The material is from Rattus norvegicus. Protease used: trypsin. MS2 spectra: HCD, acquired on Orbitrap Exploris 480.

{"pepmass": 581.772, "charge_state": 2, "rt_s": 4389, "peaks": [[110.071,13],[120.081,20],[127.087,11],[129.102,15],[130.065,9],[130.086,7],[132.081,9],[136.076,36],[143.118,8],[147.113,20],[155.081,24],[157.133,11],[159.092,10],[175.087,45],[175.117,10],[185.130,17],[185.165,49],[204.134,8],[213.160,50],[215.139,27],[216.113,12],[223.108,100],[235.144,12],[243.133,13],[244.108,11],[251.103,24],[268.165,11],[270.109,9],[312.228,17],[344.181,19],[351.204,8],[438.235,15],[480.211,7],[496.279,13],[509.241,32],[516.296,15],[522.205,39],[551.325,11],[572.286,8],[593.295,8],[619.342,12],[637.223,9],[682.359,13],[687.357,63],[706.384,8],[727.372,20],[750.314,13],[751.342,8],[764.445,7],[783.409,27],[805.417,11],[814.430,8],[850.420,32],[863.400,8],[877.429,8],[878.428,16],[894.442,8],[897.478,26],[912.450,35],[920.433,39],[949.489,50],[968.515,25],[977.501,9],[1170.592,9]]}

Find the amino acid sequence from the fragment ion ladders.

Given a precursor m/z of 581.772 and a charge of 2+, the neutral mass equals 1161.529 Da.

Take water plus a proton (19.018) as the start and read the y series from the C-terminus:
y1 147.113: +128.095 = K
y2 204.134: +57.021 = G
y3 351.204: +147.070 = F
y4 438.235: +87.031 = S
y6 682.359: +244.124 = possibly F + P, or L/I + M (order not shown)
y7 783.409: +101.050 = T
y8 912.450: +129.041 = E
MH+ minus the last y ion: 250.09 = possibly S + Y (order not shown)

Putting the steps together: {250.09}ET{244.124}SFGK. This is not a full sequence.

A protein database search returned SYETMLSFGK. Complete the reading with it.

- SY: calculated 250.095, observed 250.09
- ML: calculated 244.125, observed 244.124
Total: 1161.538 Da calculated, 1161.529 Da from the precursor.

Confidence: 90%
Assigned peaks:
ion	m/z
F immonium	120.081
y1-H2O	129.102
y1-NH3	130.086
Y immonium	136.076
y1	147.113
y2	204.134
a2	223.108
b2	251.103
y3	351.204
y4	438.235
y6	682.359
y7	783.409
y8-H2O	894.442
y8	912.450